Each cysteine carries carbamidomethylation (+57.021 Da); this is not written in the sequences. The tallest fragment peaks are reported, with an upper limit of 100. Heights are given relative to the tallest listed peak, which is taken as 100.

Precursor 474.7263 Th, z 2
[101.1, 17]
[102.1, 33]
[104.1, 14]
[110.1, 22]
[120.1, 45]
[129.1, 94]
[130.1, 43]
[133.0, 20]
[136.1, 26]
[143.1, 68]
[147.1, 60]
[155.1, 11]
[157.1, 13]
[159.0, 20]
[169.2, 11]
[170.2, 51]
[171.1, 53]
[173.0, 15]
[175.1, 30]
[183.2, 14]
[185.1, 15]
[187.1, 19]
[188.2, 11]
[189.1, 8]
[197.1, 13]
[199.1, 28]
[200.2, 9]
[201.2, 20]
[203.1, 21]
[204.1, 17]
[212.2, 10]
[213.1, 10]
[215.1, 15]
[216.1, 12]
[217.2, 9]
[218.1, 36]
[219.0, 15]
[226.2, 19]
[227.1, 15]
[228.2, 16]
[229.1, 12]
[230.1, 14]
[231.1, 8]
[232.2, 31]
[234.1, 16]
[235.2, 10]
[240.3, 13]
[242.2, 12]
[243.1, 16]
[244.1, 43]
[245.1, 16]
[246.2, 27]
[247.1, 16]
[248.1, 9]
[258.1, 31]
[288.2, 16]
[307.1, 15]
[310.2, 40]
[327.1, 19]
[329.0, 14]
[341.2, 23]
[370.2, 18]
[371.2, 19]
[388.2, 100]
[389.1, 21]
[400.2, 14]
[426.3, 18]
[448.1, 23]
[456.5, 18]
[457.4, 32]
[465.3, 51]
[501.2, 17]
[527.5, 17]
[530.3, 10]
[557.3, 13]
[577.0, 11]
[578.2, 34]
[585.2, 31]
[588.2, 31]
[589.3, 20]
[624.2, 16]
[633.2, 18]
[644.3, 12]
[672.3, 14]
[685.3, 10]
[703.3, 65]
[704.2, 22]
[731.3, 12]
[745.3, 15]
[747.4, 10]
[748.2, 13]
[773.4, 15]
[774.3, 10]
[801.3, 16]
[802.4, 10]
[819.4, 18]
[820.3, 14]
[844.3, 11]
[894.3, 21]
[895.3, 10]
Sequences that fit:
1. NMDSLPSGK 0.99
Chemical formula: C38H65N11O15S | Theoretical neutral mass: 947.4382 Da | Mass error: -0.2 ppm | Explained intensity: 28% | Bond coverage: 6 of 8 | Protein's organism: Homo sapiens | Measured neutral mass: 947.438 Da
Fragment ions:
imm. M	104.1
y1-H2O	129.1
y1	147.1
y2-NH3	187.1
y2	204.1
a2	218.1
b2	246.2
y4-H2O	370.2
y4-NH3	371.2
y4	388.2
y4 M+1	389.1
b4	448.1
y5	501.2
y6	588.2
y7-H2O	685.3
y7	703.3
y7 M+1	704.2
b7	745.3

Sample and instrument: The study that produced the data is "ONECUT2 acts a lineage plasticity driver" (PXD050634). Sample source (organism): Homo sapiens. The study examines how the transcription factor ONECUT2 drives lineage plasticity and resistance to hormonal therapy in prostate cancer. Protein digestion was performed with trypsin. Tandem mass spectra were obtained on Orbitrap Fusion Lumos. MS2 resolution: low (0.5 m/z tolerance).